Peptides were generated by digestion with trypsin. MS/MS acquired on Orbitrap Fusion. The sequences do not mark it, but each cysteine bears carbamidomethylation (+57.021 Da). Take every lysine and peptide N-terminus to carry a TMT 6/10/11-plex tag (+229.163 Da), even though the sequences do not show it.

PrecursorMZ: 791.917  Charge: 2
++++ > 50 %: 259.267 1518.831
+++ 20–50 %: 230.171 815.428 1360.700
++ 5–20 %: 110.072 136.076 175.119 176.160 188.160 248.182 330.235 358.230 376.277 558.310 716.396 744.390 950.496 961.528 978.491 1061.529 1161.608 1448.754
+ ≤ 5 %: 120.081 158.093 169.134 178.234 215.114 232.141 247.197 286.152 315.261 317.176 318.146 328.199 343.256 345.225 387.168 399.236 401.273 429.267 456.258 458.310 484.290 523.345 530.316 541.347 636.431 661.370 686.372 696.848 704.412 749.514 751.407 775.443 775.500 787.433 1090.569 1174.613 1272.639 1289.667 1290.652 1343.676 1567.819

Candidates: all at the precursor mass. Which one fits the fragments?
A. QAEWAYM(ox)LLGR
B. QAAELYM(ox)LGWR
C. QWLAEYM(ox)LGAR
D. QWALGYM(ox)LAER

A, namely QAEWAYM(ox)LLGR. The b and y ions that match come to 10 for A, 3 for B, 2 for C and 2 for D.

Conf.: secure
Assignments:
136.076 → imm. Y
158.093 → y1-17
175.119 → y1
215.114 → y2-17
230.171 → whole tag
232.141 → y2
328.199 → y3-17
330.235 → a1
345.225 → y3
358.230 → b1
387.168 → AEW internal
401.273 → a2
429.267 → b2
458.310 → y4
530.316 → a3
541.347 → y5-64
558.310 → b3
704.412 → y6-64
716.396 → a4
744.390 → b4
775.443 → y7-64
787.433 → a5
815.428 → b5
950.496 → a6
961.528 → y8-64
978.491 → b6
1061.529 → b7-64
1090.569 → y9-64
1161.608 → y10-64
1174.613 → b8-64